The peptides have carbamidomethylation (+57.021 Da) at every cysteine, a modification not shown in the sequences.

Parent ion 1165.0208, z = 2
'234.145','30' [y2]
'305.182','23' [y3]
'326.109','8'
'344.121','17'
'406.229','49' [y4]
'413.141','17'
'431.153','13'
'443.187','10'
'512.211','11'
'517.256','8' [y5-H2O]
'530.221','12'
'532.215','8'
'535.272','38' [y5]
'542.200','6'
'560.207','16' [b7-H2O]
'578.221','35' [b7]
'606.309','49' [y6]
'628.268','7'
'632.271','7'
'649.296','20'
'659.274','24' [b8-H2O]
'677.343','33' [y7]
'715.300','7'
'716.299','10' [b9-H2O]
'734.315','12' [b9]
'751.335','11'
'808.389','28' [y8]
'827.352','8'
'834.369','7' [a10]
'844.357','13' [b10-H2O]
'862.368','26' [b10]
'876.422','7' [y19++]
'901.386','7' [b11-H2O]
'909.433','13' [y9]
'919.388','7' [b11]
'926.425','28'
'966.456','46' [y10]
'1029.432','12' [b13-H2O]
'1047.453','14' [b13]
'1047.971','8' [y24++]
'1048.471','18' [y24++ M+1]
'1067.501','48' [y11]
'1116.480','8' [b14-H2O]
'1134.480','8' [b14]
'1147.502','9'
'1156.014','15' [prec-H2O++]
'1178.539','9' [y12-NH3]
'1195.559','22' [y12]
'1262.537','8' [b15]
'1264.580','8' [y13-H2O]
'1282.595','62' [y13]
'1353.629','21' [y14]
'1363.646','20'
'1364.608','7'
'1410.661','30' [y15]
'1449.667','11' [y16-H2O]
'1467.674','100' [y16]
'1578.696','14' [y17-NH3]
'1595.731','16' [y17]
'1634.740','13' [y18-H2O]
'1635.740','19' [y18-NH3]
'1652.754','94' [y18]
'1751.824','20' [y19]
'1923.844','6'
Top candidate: FSGGGGDVGQGGASQTGTMAAETASK - very strong
Elemental formula: C93H149N29O39S; Error: -0.8 ppm; Share of listed intensity explained: 82%; Bond coverage: 19 of 25; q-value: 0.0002; Residues whose order the peaks leave open: F1-S2, G3-D7, S25-K26

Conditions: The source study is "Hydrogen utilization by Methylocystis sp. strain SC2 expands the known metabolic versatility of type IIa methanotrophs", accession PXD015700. The material is from Methylocystis hydrogenophila. Proteolysis was carried out with trypsin. The mass spectrometer was Q Exactive.